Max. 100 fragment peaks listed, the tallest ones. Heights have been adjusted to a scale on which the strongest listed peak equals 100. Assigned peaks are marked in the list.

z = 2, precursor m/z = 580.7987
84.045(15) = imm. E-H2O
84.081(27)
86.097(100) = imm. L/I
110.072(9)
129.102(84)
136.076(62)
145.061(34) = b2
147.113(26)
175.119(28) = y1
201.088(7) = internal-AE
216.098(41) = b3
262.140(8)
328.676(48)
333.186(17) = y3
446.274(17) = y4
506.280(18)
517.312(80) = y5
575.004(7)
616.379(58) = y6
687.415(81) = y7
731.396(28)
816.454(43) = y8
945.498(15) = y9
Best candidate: SGAEEAVAIASR 99%
Modifications: none; Molecular formula: C47H81N15O19; Calculated monoisotopic mass: 1159.5833 Da; Mass error: -0.4 ppm; Source protein: Aerotaxis receptor (PP_2257, Q88KN3); Position in protein: 416-427; Species: Pseudomonas putida; Measured neutral mass: 1159.583 Da; Stretches of unproven order: S1-G2, A10-S11

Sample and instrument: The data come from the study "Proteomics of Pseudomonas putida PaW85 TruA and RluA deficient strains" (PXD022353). Taxon: Pseudomonas putida KT2440. Conditions of this sample: strain: PaW85 (KT2440 isogenic); material: whole cells; genotype: wild type; medium: M9 glucose + casamino acids; time: mid-log phase. The proteins underwent trypsin digestion. The peptides were measured on LTQ Orbitrap XL.